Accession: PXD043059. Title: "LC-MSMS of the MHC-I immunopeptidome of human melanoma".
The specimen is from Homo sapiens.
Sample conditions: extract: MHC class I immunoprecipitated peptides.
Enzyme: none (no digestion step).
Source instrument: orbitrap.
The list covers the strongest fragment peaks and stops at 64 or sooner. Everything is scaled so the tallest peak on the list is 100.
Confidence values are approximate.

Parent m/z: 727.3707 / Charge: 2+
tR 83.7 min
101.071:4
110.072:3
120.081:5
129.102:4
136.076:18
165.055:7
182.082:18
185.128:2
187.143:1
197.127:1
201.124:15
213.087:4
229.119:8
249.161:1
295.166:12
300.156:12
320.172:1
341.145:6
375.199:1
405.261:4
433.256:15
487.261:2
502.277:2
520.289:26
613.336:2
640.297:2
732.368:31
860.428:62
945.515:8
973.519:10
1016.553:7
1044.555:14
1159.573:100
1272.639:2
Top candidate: RYISPDQLADLY
Confidence: almost certain
PTMs: none | Chemical formula: C66H100N16O21 | Calculated mass: 1452.7249 Da | Error: +1.3 ppm | Matched intensity: 93% | Organism: Homo sapiens | Measured neutral mass: 1452.727 Da | Stretches of unproven order: R1-Y2, P5-D6
Annotation: {"101.07": "immonium Q", "136.08": "immonium Y", "182.08": "y1", "185.13": "internal-LA", "201.12": "internal-IS", "213.09": "internal-PD", "229.12": "internal-DL", "295.17": "y2", "300.16": "internal-LAD", "320.17": "b2", "341.15": "internal-PDQ", "405.26": "a3", "433.26": "b3", "487.26": "b8^2+", "502.28": "b4-H2O", "520.29": "b4", "640.30": "internal-PDQLAD", "732.37": "b6", "860.43": "b7", "945.52": "a8", "973.52": "b8", "1016.55": "a9", "1044.56": "b9", "1159.57": "b10"}